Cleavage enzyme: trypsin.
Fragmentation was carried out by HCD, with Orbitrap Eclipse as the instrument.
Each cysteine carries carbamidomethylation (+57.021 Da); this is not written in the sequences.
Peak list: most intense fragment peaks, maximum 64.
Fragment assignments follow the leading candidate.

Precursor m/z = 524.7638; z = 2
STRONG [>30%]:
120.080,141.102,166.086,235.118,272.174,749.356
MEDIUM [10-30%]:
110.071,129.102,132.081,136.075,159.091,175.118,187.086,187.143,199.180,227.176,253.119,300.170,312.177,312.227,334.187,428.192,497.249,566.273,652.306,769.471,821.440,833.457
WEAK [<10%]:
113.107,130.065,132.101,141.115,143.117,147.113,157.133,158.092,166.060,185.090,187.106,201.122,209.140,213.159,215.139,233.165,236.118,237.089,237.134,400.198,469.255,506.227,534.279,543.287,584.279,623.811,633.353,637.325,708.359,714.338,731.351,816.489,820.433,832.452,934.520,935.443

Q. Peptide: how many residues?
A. The peptide is 8 residues long.

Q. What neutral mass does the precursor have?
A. M = (m/z − 1.00728) × 2 = 1047.513 Da.

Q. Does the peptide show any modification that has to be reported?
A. The answer is no.

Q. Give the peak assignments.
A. 110.071 = immonium H, 120.080 = immonium F, 136.075 = immonium Y, 159.091 = immonium W, 166.086 = y1, 253.119 = y2, 272.174 = a2, 300.170 = b2, 334.187 = int(PHV), 400.198 = int(HVY), 497.249 = int(PHVY), 534.279 = b4, 584.279 = int(PHVYS), 633.353 = b5, 652.306 = y5, 731.351 = y6-18, 749.356 = y6, 935.443 = y7

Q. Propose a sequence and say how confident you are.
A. IWPHVYSF 99%

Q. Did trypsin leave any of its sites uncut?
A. Missed sites: 0.